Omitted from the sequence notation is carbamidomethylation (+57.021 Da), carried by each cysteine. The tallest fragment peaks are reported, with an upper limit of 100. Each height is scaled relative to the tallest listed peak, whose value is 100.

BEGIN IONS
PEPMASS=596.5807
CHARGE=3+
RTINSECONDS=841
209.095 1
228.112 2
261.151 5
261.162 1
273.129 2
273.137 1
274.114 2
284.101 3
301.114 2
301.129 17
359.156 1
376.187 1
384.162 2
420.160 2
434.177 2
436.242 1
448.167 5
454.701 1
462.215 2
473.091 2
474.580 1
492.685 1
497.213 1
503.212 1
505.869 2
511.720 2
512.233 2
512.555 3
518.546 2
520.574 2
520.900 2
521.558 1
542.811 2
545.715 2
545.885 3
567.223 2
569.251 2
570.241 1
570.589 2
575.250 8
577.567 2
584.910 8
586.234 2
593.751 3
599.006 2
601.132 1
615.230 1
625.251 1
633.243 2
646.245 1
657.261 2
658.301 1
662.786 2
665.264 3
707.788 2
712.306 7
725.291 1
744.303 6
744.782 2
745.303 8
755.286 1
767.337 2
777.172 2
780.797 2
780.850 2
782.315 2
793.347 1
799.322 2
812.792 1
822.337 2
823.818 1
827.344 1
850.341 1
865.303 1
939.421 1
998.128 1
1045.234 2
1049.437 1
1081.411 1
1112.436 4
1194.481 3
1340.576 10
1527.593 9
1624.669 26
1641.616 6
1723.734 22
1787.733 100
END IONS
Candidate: YHM[Oxidation]GASSDREFDDNK, probability 99%
PTMs: oxidation on M3; Precursor mass error: -0.8 ppm; Share of listed intensity explained: 59%; Bonds covered: 8 of 14; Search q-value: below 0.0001; Protein's organism: Caulobacter vibrioides; Order taken from the database: G4-D8, E10-D12
Peak assignments: y2 261.151 | a2 273.137 | b2 301.129 | y3-NH3 359.156 | y3 376.187 | y6++ 384.162 | b3 448.167 | y7++ 462.215 | b10-NH3++ 567.223 | prec-CH4SO+++ 575.250 | y13-CH4SO++ 712.306 | y13++ 744.303 | b13-H2O++ 755.286 | b14-NH3++ 812.792 | b8 865.303 | y10-H2O 1194.481 | y12 1340.576 | b13 1527.593 | y14 1624.669 | b14 1641.616 | prec 1787.733

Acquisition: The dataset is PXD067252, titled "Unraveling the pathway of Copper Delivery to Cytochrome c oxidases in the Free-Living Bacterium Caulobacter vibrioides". The sample originates from Caulobacter vibrioides NA1000. Peptides were generated by digestion with trypsin. The instrument used was timsTOF Pro.